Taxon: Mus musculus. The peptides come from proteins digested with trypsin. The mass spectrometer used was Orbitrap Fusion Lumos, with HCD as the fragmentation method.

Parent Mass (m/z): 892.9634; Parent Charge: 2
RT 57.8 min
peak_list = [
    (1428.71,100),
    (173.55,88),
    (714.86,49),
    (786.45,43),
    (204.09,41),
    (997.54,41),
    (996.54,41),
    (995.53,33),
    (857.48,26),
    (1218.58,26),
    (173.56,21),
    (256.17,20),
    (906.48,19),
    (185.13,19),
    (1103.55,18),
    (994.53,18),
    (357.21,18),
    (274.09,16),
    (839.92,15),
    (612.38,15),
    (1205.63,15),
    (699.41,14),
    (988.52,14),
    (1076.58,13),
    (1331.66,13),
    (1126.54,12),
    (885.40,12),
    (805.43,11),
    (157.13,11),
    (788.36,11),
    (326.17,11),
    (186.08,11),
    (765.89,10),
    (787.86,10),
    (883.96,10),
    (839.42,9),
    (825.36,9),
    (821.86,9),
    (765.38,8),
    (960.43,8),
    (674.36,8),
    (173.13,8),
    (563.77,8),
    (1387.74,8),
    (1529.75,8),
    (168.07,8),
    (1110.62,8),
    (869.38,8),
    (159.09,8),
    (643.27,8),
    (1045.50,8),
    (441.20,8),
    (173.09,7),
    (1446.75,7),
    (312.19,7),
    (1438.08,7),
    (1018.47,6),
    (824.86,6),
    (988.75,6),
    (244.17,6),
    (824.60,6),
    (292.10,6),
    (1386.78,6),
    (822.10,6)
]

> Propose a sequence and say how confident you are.
  ALATPLDDMASSPIQVR [0.99]

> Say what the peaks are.
| m/z | ion |
|---|---|
| 157.13 | a2+ |
| 185.13 | b2+ |
| 256.17 | b3+ |
| 312.19 | internal TPL |
| 326.17 | internal PLD |
| 357.21 | b4+ |
| 441.20 | internal PLDD |
| 612.38 | y5+ |
| 643.27 | internal PLDDMA |
| 699.41 | y6+ |
| 714.86 | y13++ |
| 765.38 | y14++ |
| 765.89 | y14++ isotope |
| 786.45 | y7+ |
| 857.48 | y8+ |
| 883.96 | prec-H2O++ |
| 988.52 | y9+ |
| 1103.55 | y10+ |
| 1218.58 | y11+ |
| 1331.66 | y12+ |
| 1428.71 | y13+ |

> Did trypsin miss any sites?
Zero.